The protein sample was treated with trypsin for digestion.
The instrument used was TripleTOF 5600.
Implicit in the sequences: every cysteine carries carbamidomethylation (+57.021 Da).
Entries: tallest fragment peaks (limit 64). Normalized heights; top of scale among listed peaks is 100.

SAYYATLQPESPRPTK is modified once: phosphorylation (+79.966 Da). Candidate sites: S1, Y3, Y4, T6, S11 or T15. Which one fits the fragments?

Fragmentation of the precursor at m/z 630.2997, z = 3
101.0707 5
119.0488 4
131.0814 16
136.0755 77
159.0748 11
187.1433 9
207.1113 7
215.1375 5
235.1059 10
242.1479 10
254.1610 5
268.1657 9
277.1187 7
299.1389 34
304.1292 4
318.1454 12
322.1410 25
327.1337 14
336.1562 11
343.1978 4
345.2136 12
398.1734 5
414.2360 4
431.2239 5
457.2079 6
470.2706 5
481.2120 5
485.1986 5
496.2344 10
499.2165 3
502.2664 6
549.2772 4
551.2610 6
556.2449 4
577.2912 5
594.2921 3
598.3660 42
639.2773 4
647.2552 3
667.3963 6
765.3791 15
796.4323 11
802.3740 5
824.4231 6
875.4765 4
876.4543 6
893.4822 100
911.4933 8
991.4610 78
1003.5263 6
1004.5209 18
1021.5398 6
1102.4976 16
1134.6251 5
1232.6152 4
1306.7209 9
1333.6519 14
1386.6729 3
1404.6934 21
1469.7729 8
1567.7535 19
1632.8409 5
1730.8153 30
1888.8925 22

S11 is the site: SAYYATLQPES(+79.97)PRPTK. Placement on S11 fits y3 at 345.2136 and y5 at 598.3660; placement on T15 does not. When tested against y8^2 at 496.2344, y6 at 765.3791 and y8 at 991.4610, the placement at S11 holds and the placement at T6 does not. Localization to S11 is in line with y6 at 765.3791, y8 at 991.4610 and y12 at 1404.6934; localization to Y4 is not.

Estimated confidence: confident, 99%
Peak identities: 345.2136 y3; 598.3660 y5; 765.3791 y6; 991.4610 y8; 496.2344 y8^2; 1232.6152 y10; 1333.6519 y11; 1404.6934 y12; 1567.7535 y13; 1730.8153 y14; 159.0748 b2; 322.1410 b3; 485.1986 b4; 556.2449 b5; 667.3963 y6-98; 796.4323 y7-98; 893.4822 y8-98; 1021.5398 y9-98; 1102.4976 y9-17; 551.2610 y9-18^2; 1134.6251 y10-98; 1306.7209 y12-98; 1386.6729 y12-18; 1469.7729 y13-98; 1632.8409 y14-98; 304.1292 b3-18; 639.2773 b6-18; 131.0814 a2; 457.2079 a4; 1888.8925 parent; 187.1433 internal-TL-28; 207.1113 internal-AY-28; 215.1375 internal-TL; 235.1059 internal-AY; 242.1479 internal-LQ; 254.1610 internal-PR; 299.1389 internal-YY-28; 318.1454 internal-YAT-18; 327.1337 internal-YY; 336.1562 internal-YAT; 343.1978 internal-TLQ; 398.1734 internal-AYY; 414.2360 internal-ATLQ; 499.2165 internal-YYAT; 647.2552 internal-PES(+79.97)PR; 101.0707 Q immonium; 136.0755 Y immonium